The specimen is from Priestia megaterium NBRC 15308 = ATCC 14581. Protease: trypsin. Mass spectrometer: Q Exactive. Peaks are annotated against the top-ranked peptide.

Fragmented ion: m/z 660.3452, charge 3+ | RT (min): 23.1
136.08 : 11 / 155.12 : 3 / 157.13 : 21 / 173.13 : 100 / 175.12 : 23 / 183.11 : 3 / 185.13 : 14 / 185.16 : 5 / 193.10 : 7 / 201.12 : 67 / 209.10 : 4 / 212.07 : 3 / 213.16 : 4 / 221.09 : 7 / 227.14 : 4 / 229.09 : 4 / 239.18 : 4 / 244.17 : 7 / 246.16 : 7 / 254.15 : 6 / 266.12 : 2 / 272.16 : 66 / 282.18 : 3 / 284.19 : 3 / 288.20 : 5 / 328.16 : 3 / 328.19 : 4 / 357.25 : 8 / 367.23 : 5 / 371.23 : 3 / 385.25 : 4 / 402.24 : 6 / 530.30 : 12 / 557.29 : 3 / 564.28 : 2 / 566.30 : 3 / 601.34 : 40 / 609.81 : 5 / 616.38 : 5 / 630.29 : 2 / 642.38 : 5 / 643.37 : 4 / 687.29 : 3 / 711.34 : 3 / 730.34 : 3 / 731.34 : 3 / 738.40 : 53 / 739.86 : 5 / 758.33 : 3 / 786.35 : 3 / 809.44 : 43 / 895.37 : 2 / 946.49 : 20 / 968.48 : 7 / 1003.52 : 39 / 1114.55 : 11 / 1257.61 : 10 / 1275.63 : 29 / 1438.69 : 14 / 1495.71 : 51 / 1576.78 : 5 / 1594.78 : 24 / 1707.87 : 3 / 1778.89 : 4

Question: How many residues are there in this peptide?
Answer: Its length is 19 residues.

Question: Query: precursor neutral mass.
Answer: In daltons, 1978.014, from (m/z − 1.00728) × 3.

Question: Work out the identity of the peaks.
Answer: {"Imm-Y": 136.08, "int(AI-CO)": 157.13, "a2": 173.13, "y1": 175.12, "b2-H2O": 183.11, "int(AI)": 185.13, "int(IV-CO)": 185.16, "int(GY-CO)": 193.10, "b2": 201.12, "int(HA)": 209.10, "int(IV)": 213.16, "int(GY)": 221.09, "a3": 244.17, "b3-H2O": 254.15, "int(GHA)": 266.12, "b3": 272.16, "int(VAI)": 284.19, "y2": 288.20, "a4": 357.25, "b4-H2O": 367.23, "b4": 385.25, "y3": 402.24, "y4": 530.30, "y5": 601.34, "y11^2+": 609.81, "y13-NH3^2+": 711.34, "y6": 738.40, "y7": 809.44, "y8": 946.49, "y9": 1003.52, "y10-NH3": 1114.55, "y12-H2O": 1257.61, "y12": 1275.63, "y13": 1438.69, "y14": 1495.71, "y15-H2O": 1576.78, "y15": 1594.78, "y16": 1707.87}

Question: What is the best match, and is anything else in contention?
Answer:
#1 TVAIVGYGSQGHAHAQNLR	99%

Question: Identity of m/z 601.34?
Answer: Assignment for m/z 601.34: y5, i.e. the last 5 residues (AQNLR), charge 1+.

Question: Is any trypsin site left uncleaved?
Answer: No.

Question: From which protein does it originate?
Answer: Ketol-acid reductoisomerase (NADP(+)) (ilvC, A0A0B6AX74), residues 19 to 37.